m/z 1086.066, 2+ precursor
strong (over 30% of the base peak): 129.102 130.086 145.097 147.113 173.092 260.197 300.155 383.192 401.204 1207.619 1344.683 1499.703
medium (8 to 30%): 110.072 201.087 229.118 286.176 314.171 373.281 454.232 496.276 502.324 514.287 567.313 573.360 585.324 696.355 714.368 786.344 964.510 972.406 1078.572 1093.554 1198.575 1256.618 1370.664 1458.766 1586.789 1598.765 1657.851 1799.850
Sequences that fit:
1) TALDLAELHEYNEVAEILK: 99%
PTMs: none; Chemical formula: C97H155N23O33; Share of listed intensity explained: 89%; Cleavages seen: 17 of 18; Observed mass: 2170.117 Da; Order not shown by the fragments: T1-A2
Assigned peaks:
imm(H) 110.07
y1-H2O 129.10
y1-NH3 130.09
a2 145.10
y1 147.11
b2 173.09
AE internal 201.09
LD internal 229.12
y2 260.20
b3 286.18
ALD internal 300.16
LAE internal 314.17
y3 373.28
b4-H2O 383.19
b4 401.20
b5-H2O 496.28
y4 502.32
b5 514.29
b6-H2O 567.31
y5 573.36
b6 585.32
b7-H2O 696.36
b7 714.37
b9 964.51
y9 1078.57
b10 1093.55
y10 1207.62
b11 1256.62
y11 1344.68
b12 1370.66
b13 1499.70
b14 1598.77
y14 1657.85

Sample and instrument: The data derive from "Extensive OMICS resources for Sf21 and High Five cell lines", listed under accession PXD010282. Organisms in this study: Spodoptera frugiperda and Trichoplusia ni. Sample conditions: strain: Sf21; material: cells; extract: tryptic peptides, high pH reversed-phase prefractionated; method: MaxQuant Andromeda peak list, HCD FTMS. Protease used: trypsin. Charge deconvolution was applied to those fragments whose charge was readable.